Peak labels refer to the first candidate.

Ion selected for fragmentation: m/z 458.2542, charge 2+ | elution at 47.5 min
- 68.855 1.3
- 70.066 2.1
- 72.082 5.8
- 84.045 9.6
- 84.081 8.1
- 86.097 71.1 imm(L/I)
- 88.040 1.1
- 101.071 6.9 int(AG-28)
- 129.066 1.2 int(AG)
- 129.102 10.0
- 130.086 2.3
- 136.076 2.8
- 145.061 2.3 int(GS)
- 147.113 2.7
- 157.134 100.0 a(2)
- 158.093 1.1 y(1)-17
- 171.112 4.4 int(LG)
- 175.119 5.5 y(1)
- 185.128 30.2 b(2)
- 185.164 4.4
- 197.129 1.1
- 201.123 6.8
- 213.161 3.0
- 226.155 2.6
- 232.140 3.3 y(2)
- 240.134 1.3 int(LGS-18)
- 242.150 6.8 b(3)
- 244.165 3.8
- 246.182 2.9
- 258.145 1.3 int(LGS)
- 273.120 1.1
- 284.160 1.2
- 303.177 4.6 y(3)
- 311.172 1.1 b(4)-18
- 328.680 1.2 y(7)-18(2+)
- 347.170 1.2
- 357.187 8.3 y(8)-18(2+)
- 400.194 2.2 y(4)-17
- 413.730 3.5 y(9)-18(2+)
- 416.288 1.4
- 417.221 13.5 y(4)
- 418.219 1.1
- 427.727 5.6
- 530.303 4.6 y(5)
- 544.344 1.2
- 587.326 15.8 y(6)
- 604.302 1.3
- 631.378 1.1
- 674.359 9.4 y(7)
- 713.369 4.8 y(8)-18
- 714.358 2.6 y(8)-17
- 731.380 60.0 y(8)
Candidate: ALGSGLNAGR
Probability: 0.99
Also possible: nothing close
Calculated mass: 914.4934 Da
Error: +0.5 ppm
Share of listed intensity explained: 81%
Cleavages seen: 8 of 9
Residues whose order the peaks leave open: A1-L2

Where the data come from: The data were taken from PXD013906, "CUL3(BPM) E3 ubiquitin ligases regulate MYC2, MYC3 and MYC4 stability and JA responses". Taxonomy: Arabidopsis thaliana. Proteins were subjected to digestion with trypsin. Acquisition instrument: Q Exactive.